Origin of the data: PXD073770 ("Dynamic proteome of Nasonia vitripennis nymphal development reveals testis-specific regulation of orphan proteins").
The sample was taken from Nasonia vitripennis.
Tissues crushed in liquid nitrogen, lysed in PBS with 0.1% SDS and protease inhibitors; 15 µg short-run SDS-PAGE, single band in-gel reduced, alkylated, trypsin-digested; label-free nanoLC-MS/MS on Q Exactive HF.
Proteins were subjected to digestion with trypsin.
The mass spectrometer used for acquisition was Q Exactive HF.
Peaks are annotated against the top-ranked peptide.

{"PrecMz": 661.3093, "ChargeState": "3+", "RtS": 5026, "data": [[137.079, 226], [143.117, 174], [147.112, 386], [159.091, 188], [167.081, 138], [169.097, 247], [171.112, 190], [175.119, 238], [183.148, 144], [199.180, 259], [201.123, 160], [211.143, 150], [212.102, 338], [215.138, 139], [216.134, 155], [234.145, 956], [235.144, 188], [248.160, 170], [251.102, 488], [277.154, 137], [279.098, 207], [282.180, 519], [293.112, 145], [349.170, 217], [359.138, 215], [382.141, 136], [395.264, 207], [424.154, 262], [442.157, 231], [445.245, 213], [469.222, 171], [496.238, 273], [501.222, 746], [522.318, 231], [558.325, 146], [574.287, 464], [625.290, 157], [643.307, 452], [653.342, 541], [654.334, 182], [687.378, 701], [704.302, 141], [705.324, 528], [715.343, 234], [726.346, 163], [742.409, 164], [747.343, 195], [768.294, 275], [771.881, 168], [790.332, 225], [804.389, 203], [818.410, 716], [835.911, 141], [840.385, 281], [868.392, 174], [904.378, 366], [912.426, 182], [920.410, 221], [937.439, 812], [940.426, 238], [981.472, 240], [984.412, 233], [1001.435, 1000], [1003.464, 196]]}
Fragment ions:
- 147.112: y1
- 169.097: int. PA
- 183.148: a2
- 211.143: b2
- 212.102: int. PN
- 216.134: y2-H2O
- 234.145: y2
- 277.154: int. IY
- 282.180: b3
- 293.112: int. YE
- 349.170: y3
- 359.138: int. PNM(ox)
- 395.264: b4
- 424.154: int. YEM
- 445.245: int. PAIY
- 469.222: y8-CH4SO 2+
- 496.238: y4
- 501.222: y8 2+
- 558.325: b5
- 574.287: int. PAIYE
- 625.290: y5-H2O
- 643.307: y5
- 705.324: int. PAIYEM
- 726.346: y6-CH4SO
- 818.410: b7
- 840.385: y7-CH4SO
- 904.378: y7
- 937.439: y8-CH4SO
- 981.472: b8
- 984.412: y8-NH3
- 1001.435: y8
Peptide matches: {"LPAIYEMYPNM(ox)FFDSK": "99%"}
PTMs: oxidation on M11; Formula: C93H132N18O26S2; Calculated monoisotopic mass: 1980.9002 Da; Mass error: +3.0 ppm; Bonds covered: 12 of 15; Taxon: Nasonia vitripennis; Precursor neutral mass: 1980.906 Da; Residues whose order the peaks leave open: L1-P2, E6-M7, N10-M11